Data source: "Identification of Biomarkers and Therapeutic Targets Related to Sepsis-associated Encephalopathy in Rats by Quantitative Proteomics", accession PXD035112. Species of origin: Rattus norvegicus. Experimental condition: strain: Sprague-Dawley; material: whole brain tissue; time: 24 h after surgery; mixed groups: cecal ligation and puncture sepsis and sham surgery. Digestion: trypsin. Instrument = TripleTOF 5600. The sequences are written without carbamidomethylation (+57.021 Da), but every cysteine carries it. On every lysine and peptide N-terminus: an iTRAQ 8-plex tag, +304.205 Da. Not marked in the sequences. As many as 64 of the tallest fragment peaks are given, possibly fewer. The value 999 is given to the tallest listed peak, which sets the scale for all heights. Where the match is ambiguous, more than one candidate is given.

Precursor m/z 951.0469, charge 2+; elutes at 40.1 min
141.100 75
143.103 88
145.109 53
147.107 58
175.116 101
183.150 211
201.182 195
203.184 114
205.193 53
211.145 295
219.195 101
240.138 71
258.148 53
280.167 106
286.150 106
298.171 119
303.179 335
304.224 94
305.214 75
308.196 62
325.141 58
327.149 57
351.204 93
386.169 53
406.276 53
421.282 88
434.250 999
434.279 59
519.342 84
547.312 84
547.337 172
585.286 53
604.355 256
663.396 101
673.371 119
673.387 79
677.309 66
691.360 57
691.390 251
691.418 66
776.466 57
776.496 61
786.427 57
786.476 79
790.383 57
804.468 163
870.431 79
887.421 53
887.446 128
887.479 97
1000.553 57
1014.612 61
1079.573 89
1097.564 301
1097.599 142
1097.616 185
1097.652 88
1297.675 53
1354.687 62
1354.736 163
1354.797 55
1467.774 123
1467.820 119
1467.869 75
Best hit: ELGSLPLPLSASEQR, probability 99%
Modifications: only the fixed ones | Theoretical neutral mass: 1900.0572 Da | Precursor mass error: +11.6 ppm | Share of listed intensity explained: 50% | Bonds covered: 10 of 14 | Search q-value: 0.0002 | From protein: Syntaxin-12 (Stx12, G3V7P1) | Location: 83-97 | Order taken from the database: P8-L9, S10-E13
Explained peaks: y1 (175.116), y2-NH3 (286.150), y2 (303.179), internal PLP (308.196), internal LPLP (421.282), b1 (434.250), a2 (519.342), b2 (547.337), internal PLSASE (585.286), b3 (604.355), a4 (663.396), b4-H2O (673.387), y6 (677.309), b4 (691.390), b5-H2O (786.476), b5 (804.468), y8-NH3 (870.431), y8 (887.446), y9 (1000.553), b7 (1014.612), y10-H2O (1079.573), y10 (1097.599), y13 (1354.736), y14 (1467.820)